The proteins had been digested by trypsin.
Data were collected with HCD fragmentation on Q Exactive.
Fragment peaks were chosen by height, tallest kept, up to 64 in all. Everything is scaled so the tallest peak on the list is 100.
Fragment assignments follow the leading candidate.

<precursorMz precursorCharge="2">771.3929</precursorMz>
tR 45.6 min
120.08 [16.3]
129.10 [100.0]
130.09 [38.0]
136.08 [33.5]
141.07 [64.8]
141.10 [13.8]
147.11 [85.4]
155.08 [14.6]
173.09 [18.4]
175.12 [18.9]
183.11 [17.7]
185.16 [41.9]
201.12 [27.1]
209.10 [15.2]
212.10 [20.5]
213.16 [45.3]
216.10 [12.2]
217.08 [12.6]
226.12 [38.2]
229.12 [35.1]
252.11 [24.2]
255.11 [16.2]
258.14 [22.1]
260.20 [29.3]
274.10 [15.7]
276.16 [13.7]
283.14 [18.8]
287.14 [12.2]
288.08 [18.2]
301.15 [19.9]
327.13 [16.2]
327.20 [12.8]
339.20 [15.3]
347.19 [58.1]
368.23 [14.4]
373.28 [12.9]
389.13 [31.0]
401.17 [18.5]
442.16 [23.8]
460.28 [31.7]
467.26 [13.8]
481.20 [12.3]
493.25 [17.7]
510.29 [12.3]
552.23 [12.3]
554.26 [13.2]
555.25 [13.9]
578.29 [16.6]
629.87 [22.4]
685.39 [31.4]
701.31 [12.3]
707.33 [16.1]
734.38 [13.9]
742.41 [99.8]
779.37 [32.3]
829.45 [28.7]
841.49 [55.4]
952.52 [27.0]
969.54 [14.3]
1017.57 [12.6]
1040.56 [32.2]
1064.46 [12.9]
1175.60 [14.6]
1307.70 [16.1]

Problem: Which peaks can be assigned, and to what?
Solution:
* 147.11 = y1 +K
* 276.16 = y2 +E
* 347.19 = y3 +A
* 460.28 = y4 +I
* 685.39 = y6 +PQ
* 742.41 = y7 +G
* 841.49 = y8 +V
* 969.54 = y9 +Q
* 229.12 = b2 +ID
* 401.17 = b4 +GD
* 701.31 = b7 +TAQ
* 129.10 = y1-H2O
* 130.09 = y1-NH3
* 952.52 = y9-NH3
* 555.25 = b6-H2O
* 201.12 = a2
* 258.14 = a3
* 274.10 = int GDT
* 283.14 = int GPQ
* 288.08 = int DGD
* 301.15 = int TAQ
* 339.20 = int PQI
* 389.13 = int DGDT

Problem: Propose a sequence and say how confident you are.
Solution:
1. IDGDTAQVGPQIAEK - confident, 99%